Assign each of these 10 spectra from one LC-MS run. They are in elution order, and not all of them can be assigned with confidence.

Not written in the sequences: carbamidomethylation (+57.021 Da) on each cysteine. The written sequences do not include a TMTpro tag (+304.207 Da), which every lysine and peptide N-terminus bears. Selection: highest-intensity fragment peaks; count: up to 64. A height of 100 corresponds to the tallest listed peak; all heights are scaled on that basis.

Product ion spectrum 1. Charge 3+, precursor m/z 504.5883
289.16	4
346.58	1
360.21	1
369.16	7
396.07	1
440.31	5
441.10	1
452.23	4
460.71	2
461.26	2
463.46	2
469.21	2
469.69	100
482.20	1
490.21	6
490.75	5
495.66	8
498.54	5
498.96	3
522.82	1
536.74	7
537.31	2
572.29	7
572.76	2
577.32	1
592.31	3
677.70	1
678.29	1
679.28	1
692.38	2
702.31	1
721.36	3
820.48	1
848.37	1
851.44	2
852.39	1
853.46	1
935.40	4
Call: none found

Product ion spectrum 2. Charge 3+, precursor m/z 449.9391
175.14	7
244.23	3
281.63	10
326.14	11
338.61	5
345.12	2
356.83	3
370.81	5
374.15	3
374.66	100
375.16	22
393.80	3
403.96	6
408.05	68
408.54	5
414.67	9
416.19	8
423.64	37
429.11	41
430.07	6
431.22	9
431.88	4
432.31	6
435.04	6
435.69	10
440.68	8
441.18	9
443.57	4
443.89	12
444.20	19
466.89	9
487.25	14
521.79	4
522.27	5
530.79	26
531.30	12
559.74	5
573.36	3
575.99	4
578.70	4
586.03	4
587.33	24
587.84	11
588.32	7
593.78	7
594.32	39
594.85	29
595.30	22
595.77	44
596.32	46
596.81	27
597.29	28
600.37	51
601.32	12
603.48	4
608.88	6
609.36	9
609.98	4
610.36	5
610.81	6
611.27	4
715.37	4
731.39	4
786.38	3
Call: TRADLAQLR
Posterior probability: 95%
PTMs: only the fixed ones | Bonds covered: 7 of 8 | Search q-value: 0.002 | Protein: Uroporphyrinogen decarboxylase (hemE, A0A291QHD5) | Taxon: Streptomyces formicae | Order not fixed by the main ion series: T1-R2
Explained peaks: 175.14 y1+; 244.23 y4++; 281.63 b2++; 374.66 b4++; 393.80 y7++; 416.19 y3+; 431.22 b5++; 444.20 p-H2O+++; 466.89 b6++; 487.25 y4+; 530.79 b7++; 587.33 b8++; 600.37 y5+; 601.32 y5+ 13C; 715.37 y6+; 786.38 y7+

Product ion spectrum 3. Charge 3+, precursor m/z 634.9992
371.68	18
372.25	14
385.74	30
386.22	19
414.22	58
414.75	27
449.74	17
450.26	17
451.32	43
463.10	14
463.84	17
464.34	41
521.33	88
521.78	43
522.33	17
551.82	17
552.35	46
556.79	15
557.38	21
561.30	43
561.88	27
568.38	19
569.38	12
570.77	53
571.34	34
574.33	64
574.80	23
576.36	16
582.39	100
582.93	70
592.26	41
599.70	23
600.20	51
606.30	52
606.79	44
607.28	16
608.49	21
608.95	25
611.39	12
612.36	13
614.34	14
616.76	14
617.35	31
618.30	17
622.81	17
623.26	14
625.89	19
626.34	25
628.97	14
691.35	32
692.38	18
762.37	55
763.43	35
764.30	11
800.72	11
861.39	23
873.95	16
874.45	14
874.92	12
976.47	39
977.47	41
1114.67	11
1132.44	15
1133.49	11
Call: unassigned

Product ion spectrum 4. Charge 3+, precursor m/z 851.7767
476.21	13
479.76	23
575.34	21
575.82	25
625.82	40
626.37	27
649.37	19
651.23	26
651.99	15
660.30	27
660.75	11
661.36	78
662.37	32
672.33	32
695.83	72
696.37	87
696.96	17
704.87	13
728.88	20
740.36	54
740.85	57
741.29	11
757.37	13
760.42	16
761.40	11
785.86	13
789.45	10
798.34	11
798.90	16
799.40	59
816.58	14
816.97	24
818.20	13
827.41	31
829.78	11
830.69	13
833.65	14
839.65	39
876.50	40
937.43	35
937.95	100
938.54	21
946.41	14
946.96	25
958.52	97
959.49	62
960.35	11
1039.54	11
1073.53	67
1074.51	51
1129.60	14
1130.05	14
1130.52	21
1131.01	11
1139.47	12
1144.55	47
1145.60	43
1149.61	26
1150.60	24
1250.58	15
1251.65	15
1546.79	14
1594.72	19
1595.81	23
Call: unassigned

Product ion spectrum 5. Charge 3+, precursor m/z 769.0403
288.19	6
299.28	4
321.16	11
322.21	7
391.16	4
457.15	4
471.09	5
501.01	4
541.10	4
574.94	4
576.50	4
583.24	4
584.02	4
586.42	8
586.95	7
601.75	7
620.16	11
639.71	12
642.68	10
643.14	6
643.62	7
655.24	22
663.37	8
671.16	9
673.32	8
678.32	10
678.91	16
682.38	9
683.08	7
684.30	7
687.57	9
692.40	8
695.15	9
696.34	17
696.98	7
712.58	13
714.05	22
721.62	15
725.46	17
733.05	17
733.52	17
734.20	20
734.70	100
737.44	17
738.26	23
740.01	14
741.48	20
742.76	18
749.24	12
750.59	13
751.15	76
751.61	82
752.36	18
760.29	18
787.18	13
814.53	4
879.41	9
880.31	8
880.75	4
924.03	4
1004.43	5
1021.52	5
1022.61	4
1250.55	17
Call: no confident match

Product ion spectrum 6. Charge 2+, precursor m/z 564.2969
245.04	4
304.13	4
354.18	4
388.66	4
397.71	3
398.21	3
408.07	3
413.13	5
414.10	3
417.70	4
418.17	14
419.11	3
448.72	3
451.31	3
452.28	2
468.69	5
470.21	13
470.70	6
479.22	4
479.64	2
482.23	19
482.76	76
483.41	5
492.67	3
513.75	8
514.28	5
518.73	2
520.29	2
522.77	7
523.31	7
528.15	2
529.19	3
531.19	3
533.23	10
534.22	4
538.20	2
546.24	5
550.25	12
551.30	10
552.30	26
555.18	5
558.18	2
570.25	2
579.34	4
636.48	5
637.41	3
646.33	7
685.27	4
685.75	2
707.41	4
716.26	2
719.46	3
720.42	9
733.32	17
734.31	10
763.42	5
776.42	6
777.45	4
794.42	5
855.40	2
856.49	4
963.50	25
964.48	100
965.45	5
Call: no reliable match

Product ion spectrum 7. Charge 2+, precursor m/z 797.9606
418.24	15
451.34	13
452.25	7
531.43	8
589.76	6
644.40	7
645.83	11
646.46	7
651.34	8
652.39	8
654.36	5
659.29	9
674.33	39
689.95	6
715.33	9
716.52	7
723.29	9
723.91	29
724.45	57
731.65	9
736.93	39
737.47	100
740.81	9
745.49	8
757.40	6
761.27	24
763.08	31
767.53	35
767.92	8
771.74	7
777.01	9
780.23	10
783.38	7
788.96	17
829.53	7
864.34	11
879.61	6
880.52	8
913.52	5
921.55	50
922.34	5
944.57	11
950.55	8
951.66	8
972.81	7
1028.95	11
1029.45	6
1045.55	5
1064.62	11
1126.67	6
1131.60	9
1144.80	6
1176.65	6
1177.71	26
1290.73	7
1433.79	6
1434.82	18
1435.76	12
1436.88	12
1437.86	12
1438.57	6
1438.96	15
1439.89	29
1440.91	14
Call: no confident match

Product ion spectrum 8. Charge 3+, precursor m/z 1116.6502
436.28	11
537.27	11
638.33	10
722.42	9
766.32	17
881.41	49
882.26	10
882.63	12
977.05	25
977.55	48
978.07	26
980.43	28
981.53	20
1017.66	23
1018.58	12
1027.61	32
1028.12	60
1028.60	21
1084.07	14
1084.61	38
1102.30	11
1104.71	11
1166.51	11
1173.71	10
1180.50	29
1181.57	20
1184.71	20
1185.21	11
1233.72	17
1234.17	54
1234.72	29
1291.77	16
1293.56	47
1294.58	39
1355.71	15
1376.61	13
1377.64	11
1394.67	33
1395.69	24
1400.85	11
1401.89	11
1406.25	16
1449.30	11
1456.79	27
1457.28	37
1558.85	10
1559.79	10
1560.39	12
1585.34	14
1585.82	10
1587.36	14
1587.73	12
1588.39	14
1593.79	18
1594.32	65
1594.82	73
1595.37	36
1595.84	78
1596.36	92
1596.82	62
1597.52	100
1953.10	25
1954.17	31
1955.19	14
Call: no confident match

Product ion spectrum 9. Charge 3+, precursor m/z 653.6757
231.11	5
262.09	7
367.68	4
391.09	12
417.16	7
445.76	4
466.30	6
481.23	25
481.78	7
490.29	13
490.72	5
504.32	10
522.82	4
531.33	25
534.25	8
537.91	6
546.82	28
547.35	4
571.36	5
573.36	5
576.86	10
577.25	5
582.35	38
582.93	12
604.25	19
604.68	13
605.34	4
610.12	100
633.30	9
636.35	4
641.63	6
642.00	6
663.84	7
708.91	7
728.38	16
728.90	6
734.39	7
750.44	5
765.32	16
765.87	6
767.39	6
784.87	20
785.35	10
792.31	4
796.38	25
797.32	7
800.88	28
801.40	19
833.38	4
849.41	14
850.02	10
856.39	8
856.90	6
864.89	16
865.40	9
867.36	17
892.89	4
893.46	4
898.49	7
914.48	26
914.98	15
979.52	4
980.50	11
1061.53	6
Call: none found

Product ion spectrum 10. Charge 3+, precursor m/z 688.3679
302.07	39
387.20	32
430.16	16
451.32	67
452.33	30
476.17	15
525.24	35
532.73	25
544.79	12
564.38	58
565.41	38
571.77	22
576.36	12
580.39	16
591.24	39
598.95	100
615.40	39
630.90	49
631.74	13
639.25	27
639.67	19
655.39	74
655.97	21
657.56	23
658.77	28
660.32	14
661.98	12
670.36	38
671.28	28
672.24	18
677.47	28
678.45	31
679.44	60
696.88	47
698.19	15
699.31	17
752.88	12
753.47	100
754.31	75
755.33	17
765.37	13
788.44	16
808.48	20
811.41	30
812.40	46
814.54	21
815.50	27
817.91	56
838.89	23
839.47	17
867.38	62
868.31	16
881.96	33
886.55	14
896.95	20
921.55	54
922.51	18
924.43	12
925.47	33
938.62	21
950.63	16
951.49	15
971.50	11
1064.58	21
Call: no peptide assigned

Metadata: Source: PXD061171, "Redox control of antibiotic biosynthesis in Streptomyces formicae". Organism(s): Streptomyces formicae. Sample details: material: whole-cell biomass; medium: SFM agar; time: 5 days growth. enzyme=trypsin. Setup: Orbitrap Eclipse, CID. Expect fragment mass errors of up to 0.5 m/z.